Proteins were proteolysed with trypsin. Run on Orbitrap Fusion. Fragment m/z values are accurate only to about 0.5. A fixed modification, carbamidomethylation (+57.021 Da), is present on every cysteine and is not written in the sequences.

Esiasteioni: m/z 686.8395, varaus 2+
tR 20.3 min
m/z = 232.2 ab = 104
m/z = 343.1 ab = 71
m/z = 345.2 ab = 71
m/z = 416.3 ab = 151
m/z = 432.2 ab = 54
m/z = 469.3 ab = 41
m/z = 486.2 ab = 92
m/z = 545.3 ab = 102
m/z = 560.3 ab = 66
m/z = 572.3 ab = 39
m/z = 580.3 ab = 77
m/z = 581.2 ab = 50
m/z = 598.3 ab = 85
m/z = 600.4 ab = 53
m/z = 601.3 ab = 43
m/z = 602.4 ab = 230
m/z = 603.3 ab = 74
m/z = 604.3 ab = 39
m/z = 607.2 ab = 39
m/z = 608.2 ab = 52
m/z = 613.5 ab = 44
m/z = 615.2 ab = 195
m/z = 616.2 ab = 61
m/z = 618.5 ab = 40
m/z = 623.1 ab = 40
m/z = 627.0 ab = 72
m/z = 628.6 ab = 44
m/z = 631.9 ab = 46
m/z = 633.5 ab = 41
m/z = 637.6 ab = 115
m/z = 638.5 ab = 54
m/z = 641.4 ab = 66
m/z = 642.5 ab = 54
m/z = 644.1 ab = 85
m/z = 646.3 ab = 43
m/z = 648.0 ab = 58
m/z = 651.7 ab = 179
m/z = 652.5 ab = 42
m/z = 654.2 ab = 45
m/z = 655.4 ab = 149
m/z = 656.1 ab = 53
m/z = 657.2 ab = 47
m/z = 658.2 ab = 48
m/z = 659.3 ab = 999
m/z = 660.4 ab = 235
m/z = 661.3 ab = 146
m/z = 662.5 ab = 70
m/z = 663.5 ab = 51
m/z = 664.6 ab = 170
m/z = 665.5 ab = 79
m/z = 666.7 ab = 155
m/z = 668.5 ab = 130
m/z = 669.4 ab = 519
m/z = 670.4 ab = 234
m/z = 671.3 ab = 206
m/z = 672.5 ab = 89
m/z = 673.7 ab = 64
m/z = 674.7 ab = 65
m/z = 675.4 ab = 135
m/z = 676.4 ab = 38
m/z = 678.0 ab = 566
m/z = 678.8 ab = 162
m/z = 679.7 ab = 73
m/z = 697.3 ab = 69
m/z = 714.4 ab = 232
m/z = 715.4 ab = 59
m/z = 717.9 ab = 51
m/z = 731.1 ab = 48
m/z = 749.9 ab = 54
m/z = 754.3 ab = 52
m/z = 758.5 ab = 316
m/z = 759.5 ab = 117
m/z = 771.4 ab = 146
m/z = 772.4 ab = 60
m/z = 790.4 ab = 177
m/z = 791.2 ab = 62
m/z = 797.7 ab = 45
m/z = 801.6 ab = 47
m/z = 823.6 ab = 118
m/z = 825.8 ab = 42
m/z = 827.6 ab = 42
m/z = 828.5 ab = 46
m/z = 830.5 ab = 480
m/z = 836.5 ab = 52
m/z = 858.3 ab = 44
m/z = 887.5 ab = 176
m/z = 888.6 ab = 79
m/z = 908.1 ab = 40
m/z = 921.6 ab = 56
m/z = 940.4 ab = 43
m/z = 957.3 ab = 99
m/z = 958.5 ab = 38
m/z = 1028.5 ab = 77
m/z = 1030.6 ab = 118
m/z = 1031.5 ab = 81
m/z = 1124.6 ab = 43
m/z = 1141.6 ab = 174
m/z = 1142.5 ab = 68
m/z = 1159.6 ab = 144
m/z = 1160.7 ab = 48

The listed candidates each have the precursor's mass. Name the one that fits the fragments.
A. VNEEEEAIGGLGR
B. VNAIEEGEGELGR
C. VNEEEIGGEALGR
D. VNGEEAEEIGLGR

C, sequence VNEEEIGGEALGR. Matches (b and y ions) = 13 for A, 9 for B, 18 for C and 10 for D.

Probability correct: 99%
What each peak is: 232.2 y2+, 345.2 y3+, 416.3 y4+, 545.3 y5+, 602.4 y6+, 659.3 y7+, 1030.6 y10+, 1159.6 y11+, 637.6 y12++, 343.1 b3+, 714.4 b6+, 771.4 b7+, 828.5 b8+, 1028.5 b10+, 1141.6 b11+, 641.4 y7-H2O+, 697.3 b6-NH3+, 940.4 b9-NH3+, 1124.6 b11-NH3+, 678.0 precursor-H2O++, 603.3 y6+ isotope, 660.4 y7+ isotope, 715.4 b6+ isotope, 1031.5 y10+ isotope, 1160.7 y11+ isotope